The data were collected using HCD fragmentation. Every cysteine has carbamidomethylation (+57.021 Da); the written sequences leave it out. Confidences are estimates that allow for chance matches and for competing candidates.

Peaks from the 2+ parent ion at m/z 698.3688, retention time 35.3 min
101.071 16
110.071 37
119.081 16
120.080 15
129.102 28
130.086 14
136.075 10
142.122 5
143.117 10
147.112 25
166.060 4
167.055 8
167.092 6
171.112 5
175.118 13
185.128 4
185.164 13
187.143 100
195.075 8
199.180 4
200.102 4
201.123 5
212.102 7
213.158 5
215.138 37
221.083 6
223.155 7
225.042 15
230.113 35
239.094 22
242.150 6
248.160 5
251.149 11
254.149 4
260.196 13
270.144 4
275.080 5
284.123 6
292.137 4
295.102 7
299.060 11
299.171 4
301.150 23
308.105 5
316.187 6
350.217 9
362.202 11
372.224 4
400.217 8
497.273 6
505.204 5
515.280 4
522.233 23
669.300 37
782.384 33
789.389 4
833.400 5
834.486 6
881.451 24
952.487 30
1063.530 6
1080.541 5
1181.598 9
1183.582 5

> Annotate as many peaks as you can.
147.112: y1, 248.160: y2, 362.202: y3, 522.233: y4, 669.300: y5, 782.384: y6, 881.451: y7, 952.487: y8, 1080.541: y9, 1181.598: y10, 215.138: b2, 316.187: b3, 515.280: b5, 129.102: y1-H2O, 130.086: y1-NH3, 505.204: y4-NH3, 1063.530: y9-NH3, 497.273: b5-H2O, 187.143: a2, 143.117: int AV-CO, 171.112: int AV, 185.164: int VI-CO, 200.102: int QA, 212.102: int TQ-H2O, 213.158: int VI, 230.113: int TQ, 275.080: int CN, 299.171: int QAV, 301.150: int TQA, 308.105: int FC, 400.217: int TQAV, 101.071: imm. Q, 120.080: imm. F

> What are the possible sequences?
- TITQAVIFCNTK 0.99

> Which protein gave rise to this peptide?
Eukaryotic initiation factor 4A-III (EIF4A3, P38919), residues 276 to 287.